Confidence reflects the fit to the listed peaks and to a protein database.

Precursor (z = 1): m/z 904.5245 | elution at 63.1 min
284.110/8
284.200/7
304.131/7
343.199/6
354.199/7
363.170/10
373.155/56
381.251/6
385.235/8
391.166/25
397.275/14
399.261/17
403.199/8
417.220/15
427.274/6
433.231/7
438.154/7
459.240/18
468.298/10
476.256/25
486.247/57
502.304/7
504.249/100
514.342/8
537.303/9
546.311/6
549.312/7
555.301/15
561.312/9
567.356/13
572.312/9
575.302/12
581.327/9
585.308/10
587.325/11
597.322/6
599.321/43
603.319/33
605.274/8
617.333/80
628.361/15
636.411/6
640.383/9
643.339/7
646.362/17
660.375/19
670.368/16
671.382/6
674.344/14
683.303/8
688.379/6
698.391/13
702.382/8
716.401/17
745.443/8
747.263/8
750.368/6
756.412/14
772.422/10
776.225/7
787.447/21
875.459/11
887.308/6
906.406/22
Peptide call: SMTALIVAV
Confidence: 0.70
Other contenders: ENFLLVGI (0.25)
Precursor neutral mass: 903.517 Da
Fragment annotation, assuming the first:
* 284.200 = internal IVA
* 304.131 = internal MTA
* 363.170 = a_4+
* 373.155 = b_4-H2O+
* 391.166 = b_4+
* 397.275 = internal ALIV
* 399.261 = internal TALI
* 417.220 = internal MTAL
* 476.256 = a_5+
* 504.249 = b_5+
* 599.321 = b_6-H2O+
* 617.333 = b_6+
* 698.391 = b_7-H2O+
* 716.401 = b_7+
* 787.447 = b_8+

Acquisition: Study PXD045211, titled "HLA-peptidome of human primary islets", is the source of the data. Species of origin: Homo sapiens. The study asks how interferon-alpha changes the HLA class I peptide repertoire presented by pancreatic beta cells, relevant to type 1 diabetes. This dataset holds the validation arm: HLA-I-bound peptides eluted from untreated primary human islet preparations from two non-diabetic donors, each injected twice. Islets lysed by bead beating in IGEPAL buffer; HLA-I complexes immunoprecipitated with W6/32 beads, peptides acid-eluted, 5 kDa filtered, C18 cleaned; nanoElute Aurora C18 60 min gradient on timsTOF SCP, DDA-PASEF. Conditions of this sample: material: pancreatic islets; clinical group: non-diabetic donor; treatment: none (untreated); extract: HLA class I-bound peptides (W6/32 immunoprecipitation). Proteolytic digestion was not part of the sample preparation. The experiment used timsTOF SCP as its mass spectrometer.